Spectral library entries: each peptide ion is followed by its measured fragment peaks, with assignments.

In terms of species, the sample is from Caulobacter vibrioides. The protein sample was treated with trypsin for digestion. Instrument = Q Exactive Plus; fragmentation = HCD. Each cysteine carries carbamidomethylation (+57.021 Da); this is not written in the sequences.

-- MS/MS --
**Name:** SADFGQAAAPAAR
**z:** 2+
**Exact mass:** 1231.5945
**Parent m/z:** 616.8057
# Ion m/z;I [%];Ion
86.10;100;
120.08;46;imm(F)
129.10;43;
175.12;48;y1
206.57;34;
274.10;49;b3
373.12;35;
414.24;50;y4
444.15;60;
457.25;37;
487.30;53;
556.32;54;y6
602.33;41;
607.80;54;precursor-H2O 2+
627.35;62;y7
701.39;55;
718.29;35;
772.43;43;
812.43;39;y9
Est. probability: 99%